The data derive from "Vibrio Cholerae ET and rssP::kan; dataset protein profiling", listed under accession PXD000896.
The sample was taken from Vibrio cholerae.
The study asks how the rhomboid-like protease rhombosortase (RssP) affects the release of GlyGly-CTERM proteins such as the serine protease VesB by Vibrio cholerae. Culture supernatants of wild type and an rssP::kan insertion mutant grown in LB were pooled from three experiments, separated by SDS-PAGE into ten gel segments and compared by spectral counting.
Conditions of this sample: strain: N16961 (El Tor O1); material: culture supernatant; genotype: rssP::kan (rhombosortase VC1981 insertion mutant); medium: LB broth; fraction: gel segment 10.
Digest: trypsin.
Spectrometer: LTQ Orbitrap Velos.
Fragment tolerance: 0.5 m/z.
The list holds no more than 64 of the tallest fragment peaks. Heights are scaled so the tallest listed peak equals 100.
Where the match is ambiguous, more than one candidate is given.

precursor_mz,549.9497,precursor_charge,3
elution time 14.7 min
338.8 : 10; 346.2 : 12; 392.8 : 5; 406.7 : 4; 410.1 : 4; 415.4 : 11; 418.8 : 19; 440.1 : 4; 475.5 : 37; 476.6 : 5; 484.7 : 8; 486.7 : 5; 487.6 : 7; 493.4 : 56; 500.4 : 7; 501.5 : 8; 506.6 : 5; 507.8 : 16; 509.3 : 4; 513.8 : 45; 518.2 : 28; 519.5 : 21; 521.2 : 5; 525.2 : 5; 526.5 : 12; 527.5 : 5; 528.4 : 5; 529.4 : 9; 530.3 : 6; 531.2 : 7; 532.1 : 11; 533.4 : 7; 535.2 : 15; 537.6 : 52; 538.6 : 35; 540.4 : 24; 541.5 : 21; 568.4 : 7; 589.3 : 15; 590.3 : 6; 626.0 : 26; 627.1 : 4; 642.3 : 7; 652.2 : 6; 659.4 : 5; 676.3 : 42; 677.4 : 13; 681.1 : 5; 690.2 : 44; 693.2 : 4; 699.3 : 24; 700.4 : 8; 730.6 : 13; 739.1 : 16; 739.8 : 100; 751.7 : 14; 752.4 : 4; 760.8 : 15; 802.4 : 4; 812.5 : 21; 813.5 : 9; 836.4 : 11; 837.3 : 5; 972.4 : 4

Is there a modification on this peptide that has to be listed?
Affirmative: carbamidomethylation on C9.

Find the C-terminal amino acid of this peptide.
That is lysine (K).

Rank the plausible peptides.
#1 AVVKDGELC(+57.02)SAGDKAK: confident

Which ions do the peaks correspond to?
739.8: y(14)++; 493.4: y(14)+++; 690.2: y(13)++; 676.3: y(7); 475.5: y(9)++; 518.2: y(5); 626.0: y(12)++; 699.3: b(7); 812.5: b(8); 418.8: y(8)++; 589.3: y(6); 751.7: b(15)++; 677.4: y(7) 13C; 526.5: y(15)+++; 346.2: y(3); 836.4: y(8); 338.8: y(7)++; 813.5: b(8) 13C; 501.5: b(15)+++; 700.4: b(7) 13C; 568.4: y(11)++; 590.3: y(6) 13C; 837.3: y(8) 13C; 486.7: b(9)++; 972.4: b(9); 406.7: b(8)++

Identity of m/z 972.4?
The peak at m/z 972.4 is assigned to b(9), which represents the first 9 residues (AVVKDGELC), charge 1+.